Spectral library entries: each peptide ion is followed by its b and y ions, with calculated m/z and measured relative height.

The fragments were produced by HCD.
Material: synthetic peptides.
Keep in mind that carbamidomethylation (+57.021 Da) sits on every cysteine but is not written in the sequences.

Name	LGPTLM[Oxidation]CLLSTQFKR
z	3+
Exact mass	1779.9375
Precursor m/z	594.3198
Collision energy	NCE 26
MZ|Intensity %|Ion
171.113|25.93|b2
175.119|7.41|y1
383.714|11.11|y6++
440.256|7.41|y7++
450.282|7.41|y3
576.813|11.11|y9++
578.341|3.70|y4
650.331|48.15|y10++
679.389|7.41|y5
706.873|37.03|y11++
757.397|37.03|y12++
766.421|33.34|y6
789.363|7.41|b7
805.923|74.05|y13++
834.434|100.00|y14++
879.505|11.11|y7
902.447|7.41|b8
$$$$

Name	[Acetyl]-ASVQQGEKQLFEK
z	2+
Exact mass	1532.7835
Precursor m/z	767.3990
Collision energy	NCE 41
MZ|Intensity %|Ion
147.113|72.02|y1
201.087|100.00|b2
276.155|38.99|y2
300.155|64.01|b3
423.224|52.98|y3
556.291|16.00|b10++
613.294|11.00|b6
792.461|18.99|y6
921.504|8.00|y7
978.525|29.00|y8
998.490|16.00|b9
1106.584|10.00|y9
$$$$

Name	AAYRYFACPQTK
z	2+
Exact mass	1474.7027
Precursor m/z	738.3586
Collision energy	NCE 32
MZ|Intensity %|Ion
147.113|20.00|y1
248.160|37.99|y2
376.219|2.00|y3
462.246|11.00|b4
473.272|41.99|y4
502.226|4.00|b8++
625.309|4.00|b5
633.302|8.00|y5
665.306|2.00|b11++
667.322|7.00|y10++
704.340|8.00|y6
772.378|16.00|b6
843.415|48.00|b7
851.408|3.00|y7
1003.445|100.00|b8
1014.471|3.00|y8
1228.557|23.00|b10
1329.604|4.00|b11
$$$$

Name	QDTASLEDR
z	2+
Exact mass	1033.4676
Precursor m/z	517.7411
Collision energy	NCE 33
MZ|Intensity %|Ion
175.119|29.00|y1
244.093|15.00|b2
290.146|26.00|y2
345.140|5.00|b3
416.178|3.00|b4
419.188|30.00|y3
532.273|39.99|y4
619.305|100.00|y5
690.342|37.01|y6
791.389|50.98|y7
860.363|1.00|b8
906.416|16.00|y8
$$$$

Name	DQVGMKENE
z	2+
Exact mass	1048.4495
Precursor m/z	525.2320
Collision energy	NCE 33
MZ|Intensity %|Ion
148.060|20.00|y1
244.093|100.00|b2
262.103|2.00|y2
343.161|6.00|b3
391.146|1.00|y3
400.183|3.00|b4
519.241|16.00|y4
650.281|5.00|y5
659.318|5.00|b6
707.303|45.00|y6
788.361|5.00|b7
806.371|32.01|y7
902.404|2.00|b8
$$$$

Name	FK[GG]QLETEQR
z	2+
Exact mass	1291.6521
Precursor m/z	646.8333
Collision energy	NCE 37
MZ|Intensity %|Ion
175.119|25.00|y1
303.178|37.01|y2
390.214|10.00|b2
518.272|21.00|b3
533.268|21.00|y4
662.310|37.01|y5
775.394|74.02|y6
903.453|100.00|y7
$$$$

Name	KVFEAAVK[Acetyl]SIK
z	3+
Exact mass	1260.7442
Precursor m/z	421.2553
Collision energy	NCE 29
MZ|Intensity %|Ion
147.113|23.00|y1
252.644|3.00|b4++
259.171|3.00|y4++
260.197|9.00|y2
308.705|13.00|y5++
344.224|3.00|y6++
347.229|29.00|y3
375.239|7.00|b3
504.282|26.00|b4
517.334|100.00|y4
575.319|45.00|b5
616.403|66.02|y5
646.356|38.99|b6
687.440|28.00|y6
745.424|7.00|b7
758.477|3.00|y7
$$$$

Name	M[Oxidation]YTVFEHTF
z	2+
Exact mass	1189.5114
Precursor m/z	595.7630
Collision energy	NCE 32
MZ|Intensity %|Ion
166.086|41.99|y1
267.134|25.00|y2
311.106|100.00|b2
404.193|71.00|y3
412.154|22.00|b3
533.235|34.01|y4
680.304|87.01|y5
779.372|52.00|y6
880.420|85.99|y7
$$$$

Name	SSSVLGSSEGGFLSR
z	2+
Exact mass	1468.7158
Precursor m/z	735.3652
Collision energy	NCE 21
MZ|Intensity %|Ion
175.071|2.00|b2
175.119|4.00|y1
262.103|4.00|b3
262.151|8.00|y2
361.172|23.00|b4
375.235|5.00|y3
474.256|26.00|b5
522.303|3.00|y4
531.277|4.00|b6
555.283|10.00|y11++
579.325|5.00|y5
604.817|5.00|y12++
618.309|6.00|b7
636.346|16.00|y6
648.333|10.00|y13++
705.341|2.00|b8
765.389|13.00|y7
834.384|4.00|b9
852.421|23.00|y8
891.405|2.00|b10
939.453|24.00|y9
996.474|100.00|y10
1095.495|2.00|b12
1109.559|46.00|y11
1208.627|6.00|y12
1295.659|3.00|y13
$$$$